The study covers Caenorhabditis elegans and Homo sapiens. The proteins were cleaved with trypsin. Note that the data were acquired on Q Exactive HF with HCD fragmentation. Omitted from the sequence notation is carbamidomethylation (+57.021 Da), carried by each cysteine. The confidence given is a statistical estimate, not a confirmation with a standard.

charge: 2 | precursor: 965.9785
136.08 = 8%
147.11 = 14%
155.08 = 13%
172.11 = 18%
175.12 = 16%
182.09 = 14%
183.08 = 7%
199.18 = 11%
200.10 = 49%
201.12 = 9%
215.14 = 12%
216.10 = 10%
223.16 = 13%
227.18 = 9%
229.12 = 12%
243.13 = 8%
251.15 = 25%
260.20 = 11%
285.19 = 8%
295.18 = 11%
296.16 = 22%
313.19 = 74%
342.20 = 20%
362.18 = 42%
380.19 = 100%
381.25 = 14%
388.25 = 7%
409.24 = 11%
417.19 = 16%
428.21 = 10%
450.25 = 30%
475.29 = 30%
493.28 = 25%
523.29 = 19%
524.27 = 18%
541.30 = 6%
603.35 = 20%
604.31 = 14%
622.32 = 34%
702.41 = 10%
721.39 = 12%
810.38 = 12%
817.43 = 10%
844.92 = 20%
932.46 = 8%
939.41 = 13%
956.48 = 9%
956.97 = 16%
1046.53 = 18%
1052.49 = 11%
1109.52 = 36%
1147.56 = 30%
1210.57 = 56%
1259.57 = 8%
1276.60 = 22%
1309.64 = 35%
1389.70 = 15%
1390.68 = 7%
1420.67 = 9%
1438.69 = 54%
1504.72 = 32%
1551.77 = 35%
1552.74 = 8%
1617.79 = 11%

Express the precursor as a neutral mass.
By the relation M = (m/z − 1.00728) × 2, M is 1929.942 Da.

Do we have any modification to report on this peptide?
Negative.

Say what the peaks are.
175.12 y1, 201.12 int VT, 215.14 a2, 223.16 int IH-CO, 229.12 int EV, 243.13 b2, 251.15 int IH, 342.20 int LEV, 362.18 b3-H2O, 380.19 b3, 450.25 y3, 493.28 b4, 604.31 b5-H2O, 622.32 b5, 721.39 b6, 810.38 y7, 844.92 y15²⁺, 939.41 y8, 956.97 precursor-H2O²⁺, 1052.49 y9, 1109.52 y10, 1210.57 y11, 1309.64 y12, 1420.67 y13-H2O, 1438.69 y13, 1551.77 y14

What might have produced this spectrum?
EIHLEVTGLETSGDQFR - very high, 99%

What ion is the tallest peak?
At m/z 380.19: b3, corresponding to the first 3 residues (EIH), charge 1+.

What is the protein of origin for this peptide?
K Homology domain-containing protein (CELE_E02D9.1, Q8MXD9, Caenorhabditis elegans), residues 81 to 97.